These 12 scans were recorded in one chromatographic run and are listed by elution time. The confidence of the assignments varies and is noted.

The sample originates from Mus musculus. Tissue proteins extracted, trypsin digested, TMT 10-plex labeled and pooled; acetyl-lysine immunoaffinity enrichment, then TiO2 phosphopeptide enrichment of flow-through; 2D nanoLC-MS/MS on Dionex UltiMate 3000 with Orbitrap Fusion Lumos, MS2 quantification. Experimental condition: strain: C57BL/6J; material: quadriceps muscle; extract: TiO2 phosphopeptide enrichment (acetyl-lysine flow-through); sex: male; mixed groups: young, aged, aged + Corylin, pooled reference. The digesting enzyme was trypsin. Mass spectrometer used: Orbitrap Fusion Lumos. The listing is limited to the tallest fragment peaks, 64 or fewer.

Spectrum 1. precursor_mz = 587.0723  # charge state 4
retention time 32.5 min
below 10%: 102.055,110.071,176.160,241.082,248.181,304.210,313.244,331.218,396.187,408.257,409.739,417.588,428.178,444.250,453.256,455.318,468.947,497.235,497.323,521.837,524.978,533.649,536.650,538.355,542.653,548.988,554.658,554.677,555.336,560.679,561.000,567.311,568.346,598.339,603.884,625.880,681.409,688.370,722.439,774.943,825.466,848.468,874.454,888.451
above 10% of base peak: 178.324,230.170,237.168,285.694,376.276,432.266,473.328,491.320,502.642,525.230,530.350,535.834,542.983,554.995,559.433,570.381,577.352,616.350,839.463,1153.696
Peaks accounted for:
  102.055 Imm-E
  230.170 cleaved tag
  237.168 y2 2+
  285.694 y3 2+
  331.218 b1
  376.276 y1
  396.187 internal PPGSG
  428.178 internal PGSGE
  432.266 b2
  455.318 y2-H2O
  473.328 y2
  525.230 internal PPGSGE
  535.834 b6 2+
  570.381 y3
  577.352 b7-H3PO4 2+
  598.339 b4-H2O
  616.350 b4
  625.880 b8-H3PO4 2+
  681.409 y4-H2O
  774.943 b12-H3PO4 2+
  825.466 y6-H2O
  839.463 b13-H3PO4 2+
  888.451 b13 2+
  1153.696 b7-H3PO4
Interpretation: [TMT6plex]-TTPSPK[TMT6plex]T[Phospho]PPGSGEPPK[TMT6plex] [98%]

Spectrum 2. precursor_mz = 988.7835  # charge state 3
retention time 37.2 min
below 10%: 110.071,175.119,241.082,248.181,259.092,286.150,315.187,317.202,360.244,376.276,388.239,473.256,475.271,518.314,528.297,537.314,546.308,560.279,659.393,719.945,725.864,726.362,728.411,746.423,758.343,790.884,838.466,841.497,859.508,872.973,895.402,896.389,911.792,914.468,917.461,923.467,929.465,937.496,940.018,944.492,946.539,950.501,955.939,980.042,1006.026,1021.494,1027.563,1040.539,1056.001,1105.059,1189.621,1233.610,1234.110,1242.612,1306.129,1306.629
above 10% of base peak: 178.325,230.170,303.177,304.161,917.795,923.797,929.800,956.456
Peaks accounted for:
  110.071 Imm-H
  175.119 y1
  230.170 cleaved tag
  286.150 y2-NH3
  303.177 y2
  317.202 b1
  360.244 a2
  388.239 b2
  475.271 b3
  518.314 a4
  528.297 b4-H2O
  546.308 b4
  560.279 y5
  659.393 b5
  728.411 b6-H2O
  746.423 b6
  758.343 y7-H3PO4
  838.466 b13 2+
  841.497 b7-H2O
  859.508 b7
  872.973 b14-H3PO4 2+
  895.402 y8-H3PO4
  937.496 b15-H3PO4 2+
  946.539 b8
  1006.026 b16-H3PO4 2+
  1189.621 b11
Interpretation: [TMT6plex]-SASALSISGGEEK[TMT6plex]S[Phospho]EHS[Phospho]EAADQR [99%]

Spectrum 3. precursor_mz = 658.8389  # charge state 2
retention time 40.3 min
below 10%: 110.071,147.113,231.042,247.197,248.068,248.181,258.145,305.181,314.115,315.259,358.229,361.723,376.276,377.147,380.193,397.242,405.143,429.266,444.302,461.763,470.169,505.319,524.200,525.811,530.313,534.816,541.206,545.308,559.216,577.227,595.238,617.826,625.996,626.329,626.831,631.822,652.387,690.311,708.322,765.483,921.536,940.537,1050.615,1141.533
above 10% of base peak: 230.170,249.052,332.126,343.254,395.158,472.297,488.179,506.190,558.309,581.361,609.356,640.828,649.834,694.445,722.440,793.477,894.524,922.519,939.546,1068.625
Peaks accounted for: none
Interpretation: no confident match

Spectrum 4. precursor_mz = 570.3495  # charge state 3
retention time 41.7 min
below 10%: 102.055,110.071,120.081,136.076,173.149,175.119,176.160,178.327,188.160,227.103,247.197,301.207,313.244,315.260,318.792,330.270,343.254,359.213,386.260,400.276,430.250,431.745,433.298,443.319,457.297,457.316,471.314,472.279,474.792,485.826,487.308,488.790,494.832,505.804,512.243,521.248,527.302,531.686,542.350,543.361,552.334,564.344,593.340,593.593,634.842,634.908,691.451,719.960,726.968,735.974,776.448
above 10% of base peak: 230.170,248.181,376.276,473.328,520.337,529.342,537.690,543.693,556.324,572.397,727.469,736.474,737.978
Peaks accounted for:
  230.170 cleaved tag
  315.260 a1
  343.254 b1
  376.276 y1
  457.297 b2
  457.316 b4 2+
  485.826 b5 2+
  520.337 b6-H3PO4 2+
  537.690 parent-H3PO4 3+
  564.344 parent-H2O 3+
  572.397 y3
  634.908 y8-H3PO4 2+
Interpretation: [TMT6plex]-LNVK[TMT6plex]GS[Phospho]PVK[TMT6plex] [70%]

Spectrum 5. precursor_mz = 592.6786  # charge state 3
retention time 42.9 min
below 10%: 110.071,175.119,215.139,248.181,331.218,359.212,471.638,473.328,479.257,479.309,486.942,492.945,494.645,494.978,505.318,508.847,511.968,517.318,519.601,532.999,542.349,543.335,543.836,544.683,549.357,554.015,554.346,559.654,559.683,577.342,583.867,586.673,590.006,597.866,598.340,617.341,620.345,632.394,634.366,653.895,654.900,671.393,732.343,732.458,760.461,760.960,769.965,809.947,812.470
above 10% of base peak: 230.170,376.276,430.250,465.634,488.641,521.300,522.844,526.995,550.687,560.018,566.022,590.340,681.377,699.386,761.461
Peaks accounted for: none
Interpretation: unassigned

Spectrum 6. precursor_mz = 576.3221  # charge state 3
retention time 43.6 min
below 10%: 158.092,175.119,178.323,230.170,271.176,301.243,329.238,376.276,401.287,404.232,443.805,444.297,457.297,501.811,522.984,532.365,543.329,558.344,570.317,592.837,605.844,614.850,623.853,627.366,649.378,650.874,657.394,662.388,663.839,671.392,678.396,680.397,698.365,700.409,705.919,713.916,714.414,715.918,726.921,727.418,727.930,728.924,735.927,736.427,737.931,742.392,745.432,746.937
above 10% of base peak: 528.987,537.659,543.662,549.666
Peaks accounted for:
  158.092 y1-NH3
  175.119 y1
  230.170 cleaved tag
  271.176 y2-NH3
  401.287 y3
  444.297 y5 2+
  543.329 y7-NH3 2+
  543.662 parent-H3PO4 3+
  570.317 parent-H2O 3+
  614.850 b7-H3PO4 2+
  663.839 b7 2+
  671.392 b8-H3PO4 2+
  727.930 b9-H3PO4 2+
  742.392 b5-H3PO4
Interpretation: [TMT6plex]-DLS[Phospho]SQK[TMT6plex]ELIR [35%]; [TMT6plex]-DLSS[Phospho]QK[TMT6plex]ELIR [25%]
Too few site-determining ions to place the modification firmly.

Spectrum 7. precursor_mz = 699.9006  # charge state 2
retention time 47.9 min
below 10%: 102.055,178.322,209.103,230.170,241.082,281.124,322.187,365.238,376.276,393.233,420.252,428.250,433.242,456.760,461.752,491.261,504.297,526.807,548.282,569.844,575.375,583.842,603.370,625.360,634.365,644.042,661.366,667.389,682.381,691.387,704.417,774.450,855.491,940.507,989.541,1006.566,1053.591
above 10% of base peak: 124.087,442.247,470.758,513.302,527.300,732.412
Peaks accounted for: none
Interpretation: unassigned

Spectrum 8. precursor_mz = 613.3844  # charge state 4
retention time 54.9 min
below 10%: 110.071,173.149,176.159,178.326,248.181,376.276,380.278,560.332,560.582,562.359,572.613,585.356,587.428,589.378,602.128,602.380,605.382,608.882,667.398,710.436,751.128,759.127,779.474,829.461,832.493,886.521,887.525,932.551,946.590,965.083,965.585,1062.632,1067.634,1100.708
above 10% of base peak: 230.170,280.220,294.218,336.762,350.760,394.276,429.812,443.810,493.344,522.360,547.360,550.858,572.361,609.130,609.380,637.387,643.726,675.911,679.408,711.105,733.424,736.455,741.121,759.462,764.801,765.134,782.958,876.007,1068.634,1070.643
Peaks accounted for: none
Interpretation: unidentified

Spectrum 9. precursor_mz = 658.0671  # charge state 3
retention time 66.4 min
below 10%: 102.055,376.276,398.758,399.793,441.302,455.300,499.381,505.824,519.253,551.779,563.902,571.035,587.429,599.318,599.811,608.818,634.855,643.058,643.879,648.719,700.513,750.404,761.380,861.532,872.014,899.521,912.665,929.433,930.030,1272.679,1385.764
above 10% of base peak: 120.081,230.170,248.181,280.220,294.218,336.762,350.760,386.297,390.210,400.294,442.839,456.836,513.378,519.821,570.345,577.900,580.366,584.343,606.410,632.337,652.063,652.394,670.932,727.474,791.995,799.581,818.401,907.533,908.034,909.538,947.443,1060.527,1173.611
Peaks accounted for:
  102.055 Imm-E
  230.170 cleaved tag
  294.218 b1 2+
  350.760 b2 2+
  400.294 b3 2+
  456.836 b4 2+
  513.378 b5 2+
  587.429 b1
  652.063 parent-H2O 3+
  652.394 parent-NH3 3+
  700.513 b2
  799.581 b3
  912.665 b4
  929.433 y8-H2O
  947.443 y8
  1060.527 y9
  1173.611 y10
  1272.679 y11
  1385.764 y12
Interpretation: [TMT6plex]-K[TMT6plex]IVLLLQSAEDER [30%]; [TMT6plex]-K[TMT6plex]ILVLLQSAEDER [5%]
The peaks leave doubt about the order of one residue pair.

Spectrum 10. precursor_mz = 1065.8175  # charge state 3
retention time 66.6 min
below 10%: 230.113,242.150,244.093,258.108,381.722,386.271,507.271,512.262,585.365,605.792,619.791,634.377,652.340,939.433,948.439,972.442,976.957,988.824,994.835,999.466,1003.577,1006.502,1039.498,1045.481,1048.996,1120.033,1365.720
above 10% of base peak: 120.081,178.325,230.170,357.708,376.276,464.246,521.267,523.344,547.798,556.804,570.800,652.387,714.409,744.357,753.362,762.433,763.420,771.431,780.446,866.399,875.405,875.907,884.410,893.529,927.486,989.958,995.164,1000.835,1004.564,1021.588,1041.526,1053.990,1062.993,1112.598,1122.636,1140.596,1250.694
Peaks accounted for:
  120.081 Imm-F
  230.113 internal QT
  230.170 cleaved tag
  242.150 internal QI
  244.093 internal DQ
  258.108 internal QE
  357.708 b5 2+
  376.276 y1
  381.722 y4-H2O 2+
  386.271 b1
  464.246 b8-H3PO4 2+
  521.267 b9-H3PO4 2+
  523.344 y2
  570.800 b10-H3PO4 2+
  585.365 b4
  619.791 b10 2+
  634.377 y3-H2O
  652.387 y3
  714.409 b5
  762.433 y4-H2O
  763.420 y4-NH3
  771.431 b6
  780.446 y4
  893.529 y5
  927.486 b8-H3PO4
  1003.577 y6-H2O
  1004.564 y6-NH3
  1021.588 y6
  1041.526 b9-H3PO4
  1122.636 y7
  1140.596 b10-H3PO4
  1250.694 y8
  1365.720 y9
Interpretation: [TMT6plex]-RAGAEGSS[Phospho]NVFS[Phospho]MFDQTQIQEFK[TMT6plex] [70%]; [TMT6plex]-RAGAEGS[Phospho]SNVFS[Phospho]MFDQTQIQEFK[TMT6plex] [20%]
Too few site-determining ions to place the modification firmly.

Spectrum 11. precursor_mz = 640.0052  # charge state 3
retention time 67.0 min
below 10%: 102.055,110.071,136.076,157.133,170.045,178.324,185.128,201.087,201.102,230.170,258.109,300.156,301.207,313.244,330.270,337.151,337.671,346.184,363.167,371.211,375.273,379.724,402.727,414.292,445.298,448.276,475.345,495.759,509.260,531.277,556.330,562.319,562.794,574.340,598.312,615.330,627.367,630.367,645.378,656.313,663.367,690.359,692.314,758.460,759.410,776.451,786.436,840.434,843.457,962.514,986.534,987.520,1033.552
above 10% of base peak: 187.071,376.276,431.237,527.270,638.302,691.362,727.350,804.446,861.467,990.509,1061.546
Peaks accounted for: none
Interpretation: unidentified

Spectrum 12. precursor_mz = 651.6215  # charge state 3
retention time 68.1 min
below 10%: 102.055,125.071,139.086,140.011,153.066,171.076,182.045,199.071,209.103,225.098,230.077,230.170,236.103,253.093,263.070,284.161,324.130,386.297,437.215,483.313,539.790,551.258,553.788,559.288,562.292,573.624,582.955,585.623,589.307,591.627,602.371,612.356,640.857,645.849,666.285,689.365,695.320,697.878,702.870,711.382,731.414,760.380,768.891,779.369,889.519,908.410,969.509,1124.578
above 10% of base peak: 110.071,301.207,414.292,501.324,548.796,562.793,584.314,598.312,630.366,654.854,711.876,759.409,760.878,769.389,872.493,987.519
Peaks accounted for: none
Interpretation: no confident match